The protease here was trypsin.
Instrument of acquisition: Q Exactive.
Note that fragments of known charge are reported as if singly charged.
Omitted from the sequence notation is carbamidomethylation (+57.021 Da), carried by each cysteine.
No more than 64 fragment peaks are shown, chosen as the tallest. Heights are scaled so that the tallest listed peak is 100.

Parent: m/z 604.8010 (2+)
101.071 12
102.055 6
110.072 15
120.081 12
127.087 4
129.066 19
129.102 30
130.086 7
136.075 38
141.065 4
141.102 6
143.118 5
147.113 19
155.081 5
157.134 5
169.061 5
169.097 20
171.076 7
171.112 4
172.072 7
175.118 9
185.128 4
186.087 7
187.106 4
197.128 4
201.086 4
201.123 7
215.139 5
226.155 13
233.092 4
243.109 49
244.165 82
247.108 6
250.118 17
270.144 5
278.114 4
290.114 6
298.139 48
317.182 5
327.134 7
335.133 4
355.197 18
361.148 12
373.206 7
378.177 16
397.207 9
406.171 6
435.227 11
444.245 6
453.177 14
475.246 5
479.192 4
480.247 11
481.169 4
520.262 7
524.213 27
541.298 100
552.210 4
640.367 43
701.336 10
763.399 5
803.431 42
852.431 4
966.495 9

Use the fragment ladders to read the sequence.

Precursor m/z 604.8010 at 2+ works out to 1207.587 Da neutral mass.

We read the y series from the C-terminus, starting from water plus a proton (19.018):
y1 147.113: +128.095 = K
y2 244.165: +97.052 = P
y3 373.206: +129.041 = E
y4 444.245: +71.039 = A
y5 541.298: +97.053 = P
y6 640.367: +99.069 = V
y7 803.431: +163.064 = Y
y8 966.495: +163.064 = Y
Subtracting the last y ion from MH+: 242.10 = a mass that would fit N + Q

b-ion series, N-terminus onward, starting at 1.007 (a proton):
b 129.066: +128.059 = a mass that would fit Q, or A + G
b 243.109: +114.043 = N
b 406.171: +163.062 = Y

Together the steps give {128.059}NYYVPAEPK, with each open stretch written as its mass.

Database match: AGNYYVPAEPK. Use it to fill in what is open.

128.059: AG, 128.059 by calculation
The whole peptide comes to 1207.587 Da, against 1207.587 measured.

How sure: 99%
Identified fragments: a2 = 101.071; immonium E = 102.055; b2 = 129.066; y1-H2O = 129.102; y1-NH3 = 130.086; immonium Y = 136.075; internal PA-CO = 141.102; y1 = 147.113; internal PA = 169.097; internal GN = 172.072; internal VP = 197.128; internal AE = 201.086; y2-H2O = 226.155; b3 = 243.109; y2 = 244.165; internal NY-CO = 250.118; internal NY = 278.114; internal PAE = 298.139; internal YY = 327.134; internal GNY = 335.133; y3-H2O = 355.197; y3 = 373.206; a4 = 378.177; internal VPAE = 397.207; b4 = 406.171; y4 = 444.245; y5 = 541.298; b5-NH3 = 552.210; y6 = 640.367; y7 = 803.431; y8 = 966.495